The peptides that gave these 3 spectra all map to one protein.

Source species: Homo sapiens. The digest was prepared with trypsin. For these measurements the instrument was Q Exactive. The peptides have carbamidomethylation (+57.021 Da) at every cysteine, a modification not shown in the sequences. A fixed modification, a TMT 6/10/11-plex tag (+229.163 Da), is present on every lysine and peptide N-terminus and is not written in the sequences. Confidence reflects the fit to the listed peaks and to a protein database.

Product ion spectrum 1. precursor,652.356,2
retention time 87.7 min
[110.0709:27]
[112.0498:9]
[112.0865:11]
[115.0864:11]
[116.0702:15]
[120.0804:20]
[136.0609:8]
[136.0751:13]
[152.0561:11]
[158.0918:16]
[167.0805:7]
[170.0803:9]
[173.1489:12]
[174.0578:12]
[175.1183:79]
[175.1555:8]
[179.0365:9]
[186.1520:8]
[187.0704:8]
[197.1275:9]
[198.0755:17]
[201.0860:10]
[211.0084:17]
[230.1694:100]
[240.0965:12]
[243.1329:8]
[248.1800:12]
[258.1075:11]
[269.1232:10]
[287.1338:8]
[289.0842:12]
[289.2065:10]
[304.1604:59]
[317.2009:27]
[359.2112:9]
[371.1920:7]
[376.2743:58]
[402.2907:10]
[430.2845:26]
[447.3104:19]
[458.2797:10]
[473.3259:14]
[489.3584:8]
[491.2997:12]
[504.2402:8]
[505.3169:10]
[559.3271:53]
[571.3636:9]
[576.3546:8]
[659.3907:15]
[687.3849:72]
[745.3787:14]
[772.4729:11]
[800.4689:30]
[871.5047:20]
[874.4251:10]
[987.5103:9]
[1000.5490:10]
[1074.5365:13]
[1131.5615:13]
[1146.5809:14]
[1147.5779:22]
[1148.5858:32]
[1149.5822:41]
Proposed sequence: SLQ(deam)QLAEER (0.99)
Annotated peaks: {"immonium R-NH3": 112.0865, "y1-NH3": 158.0918, "y1": 175.1183, "intact tag": 230.1694, "y2-NH3": 287.1338, "a1": 289.2065, "y2": 304.1604, "b1": 317.2009, "internal LQ(deam)Q": 371.1920, "a2": 402.2907, "b2": 430.2845, "y4": 504.2402, "b3": 559.3271, "a4": 659.3907, "b4": 687.3849, "y6": 745.3787, "a5": 772.4729, "b5": 800.4689, "b6": 871.5047, "y7": 874.4251, "y8": 987.5103, "b7": 1000.5490}

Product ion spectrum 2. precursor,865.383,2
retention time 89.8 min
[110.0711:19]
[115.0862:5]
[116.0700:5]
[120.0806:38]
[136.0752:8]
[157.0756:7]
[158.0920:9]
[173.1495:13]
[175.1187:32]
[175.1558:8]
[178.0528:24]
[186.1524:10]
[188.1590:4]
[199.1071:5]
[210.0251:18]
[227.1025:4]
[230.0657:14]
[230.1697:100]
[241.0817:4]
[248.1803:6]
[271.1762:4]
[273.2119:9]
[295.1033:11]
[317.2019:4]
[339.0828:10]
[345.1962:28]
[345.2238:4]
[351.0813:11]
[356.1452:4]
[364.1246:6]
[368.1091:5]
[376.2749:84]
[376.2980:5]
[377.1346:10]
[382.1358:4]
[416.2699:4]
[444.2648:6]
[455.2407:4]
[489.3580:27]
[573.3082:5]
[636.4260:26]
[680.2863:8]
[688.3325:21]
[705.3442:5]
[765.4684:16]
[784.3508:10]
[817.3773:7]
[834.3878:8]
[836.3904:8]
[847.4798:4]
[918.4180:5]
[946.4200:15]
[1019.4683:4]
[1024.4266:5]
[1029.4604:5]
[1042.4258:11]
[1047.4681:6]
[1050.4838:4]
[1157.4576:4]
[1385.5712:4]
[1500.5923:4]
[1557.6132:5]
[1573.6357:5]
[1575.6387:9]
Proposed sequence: DVEDEET(ph)WIRE (0.99)
Annotated peaks: {"intact tag": 230.1697, "a1": 317.2019, "b1": 345.1962, "a2": 416.2699, "b2": 444.2648, "b3": 573.3082, "b4": 688.3325, "b5": 817.3773, "b6": 946.4200, "y7-H2O": 1024.4266, "b7-H3PO4": 1029.4604, "y7": 1042.4258, "y8": 1157.4576, "y10": 1385.5712}

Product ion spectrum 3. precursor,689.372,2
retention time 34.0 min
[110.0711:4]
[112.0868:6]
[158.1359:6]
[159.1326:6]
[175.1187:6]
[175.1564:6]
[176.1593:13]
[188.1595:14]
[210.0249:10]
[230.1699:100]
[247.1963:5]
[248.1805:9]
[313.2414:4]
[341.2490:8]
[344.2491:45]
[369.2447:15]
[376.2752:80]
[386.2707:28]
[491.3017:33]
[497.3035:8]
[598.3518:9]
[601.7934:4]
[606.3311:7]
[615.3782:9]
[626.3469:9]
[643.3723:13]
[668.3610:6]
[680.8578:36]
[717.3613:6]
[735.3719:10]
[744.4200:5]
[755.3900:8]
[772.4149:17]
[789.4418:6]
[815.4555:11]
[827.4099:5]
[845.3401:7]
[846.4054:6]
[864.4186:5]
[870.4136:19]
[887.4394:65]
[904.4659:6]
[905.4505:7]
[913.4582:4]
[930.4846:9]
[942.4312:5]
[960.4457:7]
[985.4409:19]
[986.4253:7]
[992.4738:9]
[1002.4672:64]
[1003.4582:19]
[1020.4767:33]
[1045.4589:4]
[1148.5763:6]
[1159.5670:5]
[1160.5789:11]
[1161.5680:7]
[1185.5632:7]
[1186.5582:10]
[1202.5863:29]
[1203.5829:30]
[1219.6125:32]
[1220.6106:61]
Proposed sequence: RQEEN(deam)DK (0.99)
Annotated peaks: {"immonium R-NH3": 112.0868, "intact tag": 230.1699, "y1": 376.2752, "b1": 386.2707, "y2": 491.3017, "b2-NH3": 497.3035, "y3": 606.3311, "a3": 615.3782, "b3-NH3": 626.3469, "b3": 643.3723, "prec-NH3^2+": 680.8578, "y4-H2O": 717.3613, "y4": 735.3719, "a4": 744.4200, "b4-NH3": 755.3900, "b4": 772.4149, "y5-H2O": 846.4054, "y5": 864.4186, "b5-NH3": 870.4136, "b5": 887.4394, "b6-NH3": 985.4409, "y6": 992.4738, "b6": 1002.4672}

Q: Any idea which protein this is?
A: Spectrin alpha chain, non-erythrocytic 1 (SPTAN1, Q13813).